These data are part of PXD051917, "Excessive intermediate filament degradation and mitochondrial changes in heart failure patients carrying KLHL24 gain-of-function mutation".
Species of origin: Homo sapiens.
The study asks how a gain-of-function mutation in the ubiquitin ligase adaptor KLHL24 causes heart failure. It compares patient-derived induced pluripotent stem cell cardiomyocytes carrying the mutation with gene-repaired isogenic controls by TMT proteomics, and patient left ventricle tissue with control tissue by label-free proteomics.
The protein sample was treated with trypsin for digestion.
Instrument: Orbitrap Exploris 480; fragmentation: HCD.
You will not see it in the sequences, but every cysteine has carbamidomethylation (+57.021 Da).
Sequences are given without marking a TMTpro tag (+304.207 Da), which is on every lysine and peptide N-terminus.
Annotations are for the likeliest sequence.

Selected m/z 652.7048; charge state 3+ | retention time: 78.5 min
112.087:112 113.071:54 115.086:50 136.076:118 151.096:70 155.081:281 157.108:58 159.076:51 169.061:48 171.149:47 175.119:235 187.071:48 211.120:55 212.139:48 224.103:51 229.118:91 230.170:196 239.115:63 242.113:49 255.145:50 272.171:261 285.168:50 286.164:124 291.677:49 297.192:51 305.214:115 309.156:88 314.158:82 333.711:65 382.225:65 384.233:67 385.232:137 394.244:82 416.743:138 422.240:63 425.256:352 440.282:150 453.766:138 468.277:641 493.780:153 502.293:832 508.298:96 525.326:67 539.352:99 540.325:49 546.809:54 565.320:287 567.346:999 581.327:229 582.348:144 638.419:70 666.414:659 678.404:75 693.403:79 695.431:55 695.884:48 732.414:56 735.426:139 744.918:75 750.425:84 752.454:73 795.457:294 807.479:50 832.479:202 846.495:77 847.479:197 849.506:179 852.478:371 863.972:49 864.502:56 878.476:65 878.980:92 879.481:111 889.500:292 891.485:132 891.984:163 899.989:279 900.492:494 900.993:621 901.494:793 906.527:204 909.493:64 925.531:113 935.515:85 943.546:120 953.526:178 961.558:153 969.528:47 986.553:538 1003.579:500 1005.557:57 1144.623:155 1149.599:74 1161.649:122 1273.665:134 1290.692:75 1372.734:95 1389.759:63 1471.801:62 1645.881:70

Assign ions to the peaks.
y1 +R	175.119
y2 +P	272.171
y4 +PR	525.326
y5 +G	582.348
y5++	291.677
y6 +L	695.431
y7 +G	752.454
y8 +P	849.506
y8++	425.256
y9 +G	906.527
y9++	453.766
y10 +P	1003.579
y10++	502.293
y12 +GT	1161.649
y12++	581.327
y13 +E	1290.692
y14 +V	1389.759
y15++ +V	744.918
b1 +Y	468.277
b2 +V	567.346
b3 +V	666.414
b4 +E	795.457
b5 +G	852.478
b6 +T	953.526
y1-H2O	157.108
y2-NH3	255.145
y4-NH3	508.298
y5-NH3	565.320
y6-NH3	678.404
y7-NH3	735.426
y8-NH3	832.479
y8-NH3++	416.743
y9-NH3	889.500
y10-NH3	986.553
y10-NH3++	493.780
y12-NH3	1144.623
y13-NH3	1273.665
y14-NH3	1372.734
y15-NH3	1471.801
b6-H2O	935.515
a1	440.282
a2	539.352
a3	638.419
a6	925.531
PG internal	155.081
GT internal	159.076
EG-H2O internal	169.061
EG internal	187.071
VE internal	229.118
PGPG internal	309.156
PGPGL internal	422.240
imm R-NH3	112.087
imm Y	136.076
intact tag	305.214

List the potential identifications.
YVVEGTPGPGLGPRPR 99%

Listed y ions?
y1, y2, y4, y5, y6, y7, y8, y9, y10, y12, y13, y14 and y15.

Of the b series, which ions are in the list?
b1, b2, b3, b4, b5 and b6.

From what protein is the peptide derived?
Synaptopodin 2-like protein (SYNPO2L, Q9H987), residues 772 to 787.